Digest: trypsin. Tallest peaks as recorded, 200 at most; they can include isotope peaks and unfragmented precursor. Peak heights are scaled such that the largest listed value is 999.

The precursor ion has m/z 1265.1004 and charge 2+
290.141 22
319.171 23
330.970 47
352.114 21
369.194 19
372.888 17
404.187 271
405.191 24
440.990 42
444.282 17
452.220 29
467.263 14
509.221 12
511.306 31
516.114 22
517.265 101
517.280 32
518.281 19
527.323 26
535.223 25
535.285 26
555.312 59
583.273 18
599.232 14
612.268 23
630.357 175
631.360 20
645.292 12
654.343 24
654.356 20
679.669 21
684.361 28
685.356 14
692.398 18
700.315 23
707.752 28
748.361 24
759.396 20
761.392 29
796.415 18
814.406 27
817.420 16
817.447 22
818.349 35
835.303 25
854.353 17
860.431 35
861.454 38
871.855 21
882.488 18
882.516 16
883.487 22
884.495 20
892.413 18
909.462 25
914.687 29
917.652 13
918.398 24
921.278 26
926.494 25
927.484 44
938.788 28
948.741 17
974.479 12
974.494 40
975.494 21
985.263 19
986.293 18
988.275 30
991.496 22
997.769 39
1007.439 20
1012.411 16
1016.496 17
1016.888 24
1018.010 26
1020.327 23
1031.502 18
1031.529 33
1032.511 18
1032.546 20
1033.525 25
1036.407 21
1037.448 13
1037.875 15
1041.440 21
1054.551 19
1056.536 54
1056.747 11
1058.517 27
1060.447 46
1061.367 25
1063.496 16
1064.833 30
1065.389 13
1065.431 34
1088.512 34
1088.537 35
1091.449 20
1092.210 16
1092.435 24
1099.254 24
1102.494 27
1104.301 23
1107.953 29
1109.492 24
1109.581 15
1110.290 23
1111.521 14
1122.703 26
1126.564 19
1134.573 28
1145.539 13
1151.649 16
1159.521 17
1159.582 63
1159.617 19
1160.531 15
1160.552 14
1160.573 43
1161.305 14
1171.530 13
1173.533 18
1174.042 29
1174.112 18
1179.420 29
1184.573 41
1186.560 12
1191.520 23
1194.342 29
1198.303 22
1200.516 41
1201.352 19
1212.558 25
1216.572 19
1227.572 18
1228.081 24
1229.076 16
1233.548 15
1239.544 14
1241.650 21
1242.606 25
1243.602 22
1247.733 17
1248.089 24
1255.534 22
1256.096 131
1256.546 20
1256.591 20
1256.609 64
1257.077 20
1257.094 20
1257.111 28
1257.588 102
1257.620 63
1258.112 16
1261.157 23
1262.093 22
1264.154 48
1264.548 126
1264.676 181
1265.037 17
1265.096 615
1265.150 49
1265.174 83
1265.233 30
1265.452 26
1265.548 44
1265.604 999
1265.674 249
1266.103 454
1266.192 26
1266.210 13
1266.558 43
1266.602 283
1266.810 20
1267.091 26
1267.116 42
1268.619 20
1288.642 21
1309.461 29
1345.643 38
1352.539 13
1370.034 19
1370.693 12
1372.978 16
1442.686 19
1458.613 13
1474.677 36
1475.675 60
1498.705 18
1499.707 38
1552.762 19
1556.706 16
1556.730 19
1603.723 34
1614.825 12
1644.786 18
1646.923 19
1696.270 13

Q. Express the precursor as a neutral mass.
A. 2528.186 Da [(m/z − 1.00728) × 2].

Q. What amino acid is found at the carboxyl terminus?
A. That is arginine (R).

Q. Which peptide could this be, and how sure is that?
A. IAQLEEELEEE[Carbamidomethyl]QGNTELINDR (confidence 90%)

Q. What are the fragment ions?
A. 404.187 [y3]; 630.357 [y5]; 1256.096 [prec-H2O++]; 1159.582 [y10]; 1475.675 [y12 13C]; 555.312 [b5]; 1184.573 [b10]; 974.494 [y8]; 1345.643 [y11]; 1474.677 [y12]; 860.431 [y7]; 1603.723 [y13]; 1031.529 [y9]; 517.280 [y4]; 684.361 [b6]; 527.323 [a5]; 909.462 [b8-NH3]; 926.494 [b8]; 405.191 [y3 13C]; 290.141 [y2]; 975.494 [y8 13C]; 631.360 [y5 13C]; 1257.094 [prec-H2O++ 13C2]; 759.396 [y6]; 1256.591 [prec-H2O++ 13C]; 518.281 [y4 13C]; 1498.705 [b12]

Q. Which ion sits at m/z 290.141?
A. Assignment for m/z 290.141: y2, i.e. the last 2 residues (DR), charge 1+.